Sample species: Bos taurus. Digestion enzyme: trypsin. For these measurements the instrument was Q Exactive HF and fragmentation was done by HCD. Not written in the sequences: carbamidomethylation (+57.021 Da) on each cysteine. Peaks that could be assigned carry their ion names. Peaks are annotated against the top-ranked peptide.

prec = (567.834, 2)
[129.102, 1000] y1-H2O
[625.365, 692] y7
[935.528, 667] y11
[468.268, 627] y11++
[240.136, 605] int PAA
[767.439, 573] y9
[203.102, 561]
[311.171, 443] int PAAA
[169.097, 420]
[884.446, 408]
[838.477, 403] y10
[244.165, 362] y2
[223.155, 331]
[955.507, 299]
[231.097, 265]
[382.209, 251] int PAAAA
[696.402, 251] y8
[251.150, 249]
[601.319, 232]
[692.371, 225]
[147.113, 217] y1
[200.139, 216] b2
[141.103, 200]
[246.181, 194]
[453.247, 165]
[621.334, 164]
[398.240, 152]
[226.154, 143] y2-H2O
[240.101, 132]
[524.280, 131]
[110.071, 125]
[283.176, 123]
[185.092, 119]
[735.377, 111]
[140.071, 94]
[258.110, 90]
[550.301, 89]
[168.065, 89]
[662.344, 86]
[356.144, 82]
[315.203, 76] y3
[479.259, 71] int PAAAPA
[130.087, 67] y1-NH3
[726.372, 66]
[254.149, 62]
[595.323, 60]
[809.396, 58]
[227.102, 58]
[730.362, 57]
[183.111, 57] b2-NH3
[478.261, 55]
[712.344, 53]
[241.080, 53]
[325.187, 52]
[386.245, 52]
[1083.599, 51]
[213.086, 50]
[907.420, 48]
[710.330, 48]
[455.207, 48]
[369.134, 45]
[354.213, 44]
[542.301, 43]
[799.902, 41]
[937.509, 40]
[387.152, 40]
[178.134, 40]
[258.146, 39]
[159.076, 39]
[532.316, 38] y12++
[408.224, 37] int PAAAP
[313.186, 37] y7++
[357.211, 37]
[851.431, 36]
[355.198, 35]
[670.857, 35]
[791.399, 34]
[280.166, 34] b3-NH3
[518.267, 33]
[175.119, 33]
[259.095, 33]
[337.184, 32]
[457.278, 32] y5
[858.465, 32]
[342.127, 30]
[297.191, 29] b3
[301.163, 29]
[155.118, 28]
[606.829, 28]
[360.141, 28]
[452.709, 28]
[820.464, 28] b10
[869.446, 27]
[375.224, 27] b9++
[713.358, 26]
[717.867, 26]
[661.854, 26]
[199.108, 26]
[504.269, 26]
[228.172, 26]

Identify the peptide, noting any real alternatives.
AKPAAAPAAAAPK
P(correct): 99%
Other contenders: none
Probably mixed in: TEEQEKPKEPEEVK [z=3] - b2 231.097, y2 246.181, b3 360.141, y4 504.269, y5 601.319, y6 730.362, y8 955.507, y9 1083.599